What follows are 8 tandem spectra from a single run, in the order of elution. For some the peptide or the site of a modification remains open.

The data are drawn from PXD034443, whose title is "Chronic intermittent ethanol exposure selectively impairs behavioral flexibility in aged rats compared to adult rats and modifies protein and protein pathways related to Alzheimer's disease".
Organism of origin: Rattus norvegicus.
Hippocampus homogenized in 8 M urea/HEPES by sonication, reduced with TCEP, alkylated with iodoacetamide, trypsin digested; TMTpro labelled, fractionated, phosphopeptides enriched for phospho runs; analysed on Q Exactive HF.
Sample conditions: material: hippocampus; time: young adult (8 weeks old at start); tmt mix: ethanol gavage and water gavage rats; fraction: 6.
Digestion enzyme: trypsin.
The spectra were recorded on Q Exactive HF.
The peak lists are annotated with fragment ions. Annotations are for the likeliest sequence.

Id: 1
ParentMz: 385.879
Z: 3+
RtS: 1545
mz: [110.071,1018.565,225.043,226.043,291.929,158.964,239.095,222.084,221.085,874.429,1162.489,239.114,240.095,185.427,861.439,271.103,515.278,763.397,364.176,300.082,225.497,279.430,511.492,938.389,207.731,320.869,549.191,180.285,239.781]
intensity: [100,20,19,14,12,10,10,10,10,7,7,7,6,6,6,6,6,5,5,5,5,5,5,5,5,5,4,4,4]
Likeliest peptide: (tmtpro)-STAEMIIS, weak, 60% / another sequence or form, weak, 40%

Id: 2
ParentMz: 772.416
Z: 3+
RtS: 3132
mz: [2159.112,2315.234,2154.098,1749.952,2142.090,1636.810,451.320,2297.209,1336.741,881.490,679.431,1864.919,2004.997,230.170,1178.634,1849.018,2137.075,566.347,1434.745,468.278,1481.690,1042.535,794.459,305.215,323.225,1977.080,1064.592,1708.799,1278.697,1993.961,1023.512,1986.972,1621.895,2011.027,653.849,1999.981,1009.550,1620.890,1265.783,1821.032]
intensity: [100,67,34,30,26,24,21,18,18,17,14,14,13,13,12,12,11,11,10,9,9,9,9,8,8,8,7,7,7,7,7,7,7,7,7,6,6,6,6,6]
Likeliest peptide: not identified

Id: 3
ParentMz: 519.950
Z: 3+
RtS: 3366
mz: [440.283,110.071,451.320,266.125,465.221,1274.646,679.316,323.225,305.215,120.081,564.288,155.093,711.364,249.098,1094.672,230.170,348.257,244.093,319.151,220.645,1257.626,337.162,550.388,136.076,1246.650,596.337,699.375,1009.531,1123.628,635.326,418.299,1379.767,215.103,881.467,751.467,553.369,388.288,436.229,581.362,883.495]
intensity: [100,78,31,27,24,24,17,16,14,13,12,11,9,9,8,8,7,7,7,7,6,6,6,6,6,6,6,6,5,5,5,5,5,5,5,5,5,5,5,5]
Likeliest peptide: unassigned

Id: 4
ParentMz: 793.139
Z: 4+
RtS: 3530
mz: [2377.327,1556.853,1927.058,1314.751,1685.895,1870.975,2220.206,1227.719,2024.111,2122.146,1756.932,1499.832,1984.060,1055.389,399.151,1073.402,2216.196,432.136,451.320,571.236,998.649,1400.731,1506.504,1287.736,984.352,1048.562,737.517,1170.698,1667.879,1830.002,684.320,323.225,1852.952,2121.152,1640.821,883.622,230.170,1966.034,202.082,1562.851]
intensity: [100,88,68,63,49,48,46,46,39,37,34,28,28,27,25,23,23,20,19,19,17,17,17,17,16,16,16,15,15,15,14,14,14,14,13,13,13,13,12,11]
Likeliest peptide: unidentified

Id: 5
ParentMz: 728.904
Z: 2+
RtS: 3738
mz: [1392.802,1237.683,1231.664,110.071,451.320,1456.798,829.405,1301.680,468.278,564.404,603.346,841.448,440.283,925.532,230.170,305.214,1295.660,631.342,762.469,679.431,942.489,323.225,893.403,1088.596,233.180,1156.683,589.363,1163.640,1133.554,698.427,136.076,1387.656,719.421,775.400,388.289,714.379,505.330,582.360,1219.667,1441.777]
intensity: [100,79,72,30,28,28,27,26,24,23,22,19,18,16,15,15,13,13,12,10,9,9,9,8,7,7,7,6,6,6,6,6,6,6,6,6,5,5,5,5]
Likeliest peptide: unknown

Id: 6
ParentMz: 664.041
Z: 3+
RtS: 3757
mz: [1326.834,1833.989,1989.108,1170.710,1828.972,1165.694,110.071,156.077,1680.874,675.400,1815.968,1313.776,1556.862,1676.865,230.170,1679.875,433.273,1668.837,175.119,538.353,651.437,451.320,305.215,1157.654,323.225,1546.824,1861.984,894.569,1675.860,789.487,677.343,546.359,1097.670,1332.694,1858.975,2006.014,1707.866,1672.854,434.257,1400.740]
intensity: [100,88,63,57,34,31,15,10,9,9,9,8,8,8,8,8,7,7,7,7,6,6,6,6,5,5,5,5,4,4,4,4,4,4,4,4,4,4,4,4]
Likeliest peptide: no peptide assigned

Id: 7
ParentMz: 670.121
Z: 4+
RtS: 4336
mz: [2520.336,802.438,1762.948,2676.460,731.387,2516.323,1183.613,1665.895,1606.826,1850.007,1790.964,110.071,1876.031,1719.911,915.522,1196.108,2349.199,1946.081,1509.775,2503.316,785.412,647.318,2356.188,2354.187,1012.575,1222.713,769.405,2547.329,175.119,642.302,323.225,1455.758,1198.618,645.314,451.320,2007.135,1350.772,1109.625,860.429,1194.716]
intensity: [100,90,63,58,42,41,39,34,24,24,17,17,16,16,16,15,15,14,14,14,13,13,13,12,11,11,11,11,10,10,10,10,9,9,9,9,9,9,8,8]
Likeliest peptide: no confident match

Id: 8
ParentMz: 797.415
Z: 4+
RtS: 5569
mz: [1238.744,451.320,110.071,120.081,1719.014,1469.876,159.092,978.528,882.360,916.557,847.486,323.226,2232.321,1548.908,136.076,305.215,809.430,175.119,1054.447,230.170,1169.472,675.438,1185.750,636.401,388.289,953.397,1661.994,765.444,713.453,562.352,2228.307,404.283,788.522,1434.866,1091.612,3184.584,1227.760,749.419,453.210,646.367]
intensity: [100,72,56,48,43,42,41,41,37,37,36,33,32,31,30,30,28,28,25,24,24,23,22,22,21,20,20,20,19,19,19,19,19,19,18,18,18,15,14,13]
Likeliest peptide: unassigned